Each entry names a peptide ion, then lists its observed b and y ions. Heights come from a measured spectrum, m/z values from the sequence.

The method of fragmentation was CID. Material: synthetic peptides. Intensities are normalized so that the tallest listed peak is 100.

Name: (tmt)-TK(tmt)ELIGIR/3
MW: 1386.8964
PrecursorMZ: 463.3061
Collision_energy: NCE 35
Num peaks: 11
175.119 26 y1
331.218 9 b1
345.224 14 y3
409.263 60 b3^2+
465.805 7 b4^2+
522.347 33 b5^2+
529.350 14 y7^2+
550.858 100 b6^2+
571.393 21 y5
607.400 97 b7^2+
700.435 3 y6

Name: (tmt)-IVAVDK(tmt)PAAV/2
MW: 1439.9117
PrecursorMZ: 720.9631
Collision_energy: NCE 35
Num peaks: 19
343.254 51 b1
357.213 4 y4
357.739 2 y5^2+
415.253 2 y6^2+
442.323 48 b2
513.360 43 b3
542.860 46 b6^2+
549.840 2 y9^2+
591.387 12 b7^2+
612.428 45 b4
626.905 67 b8^2+
662.424 95 b9^2+
714.471 43 y5
727.455 100 b5
829.498 28 y6
928.567 27 y7
999.604 40 y8
1084.713 11 b6
1098.672 48 y9

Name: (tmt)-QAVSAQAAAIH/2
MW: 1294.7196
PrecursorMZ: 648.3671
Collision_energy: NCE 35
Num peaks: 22
269.161 12 y2
340.198 7 y3
341.188 1 y7^2+
358.229 5 b1
411.235 4 y4
429.266 6 b2
434.238 5 y9^2+
469.756 5 y10^2+
482.272 5 y5
528.334 15 b3
610.331 2 y6
615.366 10 b4
681.368 2 y7
686.403 9 b5
768.400 3 y8
814.462 13 b6
867.468 2 y9
885.499 14 b7
938.505 4 y10
956.536 21 b8
1027.573 59 b9
1140.657 100 b10

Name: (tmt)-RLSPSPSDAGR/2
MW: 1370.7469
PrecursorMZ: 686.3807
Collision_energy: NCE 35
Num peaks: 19
303.178 64 y3
345.164 1 y7^2+
386.271 10 b1
418.204 2 y4
477.782 1 b7^2+
499.355 3 b2
535.296 29 b8^2+
570.814 4 b9^2+
586.387 5 b3
599.325 8 b10^2+
602.289 4 y6
770.472 4 b5
786.374 9 y8
873.406 9 y9
954.557 2 b7
986.490 19 y10
1069.584 100 b8
1140.621 2 b9
1197.642 8 b10

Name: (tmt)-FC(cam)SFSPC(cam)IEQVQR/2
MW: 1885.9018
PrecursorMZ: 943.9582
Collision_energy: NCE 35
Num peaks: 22
377.239 11 b1
402.246 1 y3
530.305 15 y4
537.269 8 b2
624.301 10 b3
659.347 15 y5
675.827 10 y11^2+
755.842 3 y12^2+
771.370 20 b4
772.431 100 y6
858.402 41 b5
1029.515 37 y8
1115.485 41 b7
1116.547 29 y9
1228.569 35 b8
1263.615 11 y10
1350.647 14 y11
1357.612 18 b9
1485.670 6 b10
1510.678 29 y12
1584.739 8 b11
1712.797 10 b12

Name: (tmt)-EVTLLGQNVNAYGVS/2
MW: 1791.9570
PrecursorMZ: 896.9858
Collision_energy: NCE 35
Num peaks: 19
425.203 16 y4
458.281 11 b2
559.329 16 b3
610.283 16 y6
672.413 37 b4
709.352 5 y7
785.497 100 b5
823.394 26 y8
842.518 16 b6
970.577 53 b7
1008.474 42 y10
1084.620 16 b8
1121.559 21 y11
1183.688 79 b9
1234.643 5 y12
1297.731 16 b10
1335.690 5 y13
1368.768 42 b11
1531.832 11 b12

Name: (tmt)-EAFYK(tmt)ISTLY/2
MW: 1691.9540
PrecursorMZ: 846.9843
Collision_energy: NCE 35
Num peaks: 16
359.213 15 b1
430.250 12 b2
549.323 60 b5^2+
577.318 16 b3
605.865 61 b6^2+
649.381 82 b7^2+
699.905 93 b8^2+
740.382 11 b4
756.447 100 b9^2+
953.587 13 y6
1097.640 7 b5
1116.650 15 y7
1210.724 5 b6
1263.719 11 y8
1297.756 3 b7
1334.756 15 y9

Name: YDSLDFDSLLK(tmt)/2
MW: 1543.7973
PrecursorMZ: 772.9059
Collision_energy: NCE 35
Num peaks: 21
279.098 4 b2
366.130 6 b3
376.276 76 y1
479.214 3 b4
489.360 100 y2
590.345 2 y8^2+
594.241 13 b5
602.444 29 y3
633.861 3 y9^2+
689.476 45 y4
691.374 5 y10^2+
741.309 31 b6
804.503 55 y5
856.336 16 b7
943.368 7 b8
951.571 34 y6
1056.452 24 b9
1066.598 32 y7
1169.536 18 b10
1179.682 3 y8
1266.714 2 y9

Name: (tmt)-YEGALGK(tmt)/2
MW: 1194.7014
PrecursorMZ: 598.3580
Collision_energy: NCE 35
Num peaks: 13
376.276 23 y1
393.234 47 b1
402.245 5 y6^2+
433.297 75 y2
522.276 85 b2
546.381 46 y3
579.298 34 b3
617.418 18 y4
650.335 46 b4
674.440 100 y5
763.419 40 b5
803.482 68 y6
820.440 13 b6

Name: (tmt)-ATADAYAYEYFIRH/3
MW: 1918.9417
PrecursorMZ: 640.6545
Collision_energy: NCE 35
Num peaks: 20
312.178 6 y2
368.200 4 y5^2+
425.262 10 y3
432.722 2 y6^2+
514.253 7 y7^2+
549.772 7 y8^2+
572.330 20 y4
588.319 10 b4
631.304 2 y9^2+
659.356 35 b5
666.822 5 y10^2+
735.394 33 y5
822.419 21 b6
864.436 21 y6
882.943 100 b13^2+
893.457 45 b7
1027.500 14 y7
1056.520 4 b8
1098.537 5 y8
1185.562 6 b9

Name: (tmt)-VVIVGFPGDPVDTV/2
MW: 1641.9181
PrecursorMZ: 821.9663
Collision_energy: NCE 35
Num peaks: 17
329.239 1 b1
428.307 5 b2
530.282 14 y5
541.391 16 b3
640.460 26 b4
645.309 1 y6
697.481 10 b5
799.383 85 y8
844.549 100 b6
946.452 4 y9
998.624 2 b8
1003.473 23 y10
1102.542 13 y11
1113.651 22 b9
1215.626 3 y12
1309.772 8 b11
1424.799 2 b12

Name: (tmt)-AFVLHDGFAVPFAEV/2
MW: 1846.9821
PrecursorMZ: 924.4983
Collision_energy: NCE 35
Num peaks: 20
448.276 1 b2
485.271 4 b7^2+
547.344 3 b3
558.806 10 b8^2+
562.287 41 y5
594.788 22 y11^2+
643.858 36 b10^2+
660.428 6 b4
661.356 5 y6
692.385 2 b11^2+
765.919 9 b12^2+
797.487 4 b5
801.438 13 b13^2+
865.959 30 b14^2+
912.514 4 b6
969.536 1 b7
1116.604 7 b8
1187.641 16 b9
1188.568 8 y11
1286.709 100 b10

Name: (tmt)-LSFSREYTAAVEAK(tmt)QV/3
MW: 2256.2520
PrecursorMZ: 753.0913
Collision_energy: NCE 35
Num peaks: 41
343.254 8 b1
402.245 8 y5^2+
410.748 11 b5^2+
430.286 6 b2
451.779 2 y6^2+
475.269 9 b6^2+
487.298 2 y7^2+
556.801 5 b7^2+
577.355 6 b3
603.403 25 y3
607.324 12 b8^2+
642.843 29 b9^2+
654.872 100 y10^2+
664.387 14 b4
674.440 51 y4
678.361 77 b10^2+
719.393 5 y11^2+
727.896 62 b11^2+
792.417 72 b12^2+
797.444 6 y12^2+
803.482 52 y5
820.488 3 b5
827.936 29 b13^2+
840.960 6 y13^2+
902.551 28 y6
914.494 8 y14^2+
949.530 9 b6
958.010 55 y15^2+
973.588 23 y7
1006.565 25 b14^2+
1044.625 14 y8
1112.594 5 b7
1145.673 6 y9
1213.641 3 b8
1284.679 3 b9
1308.736 5 y10
1355.716 5 b10
1437.779 3 y11
1454.784 6 b11
1583.827 3 b12
1654.864 3 b13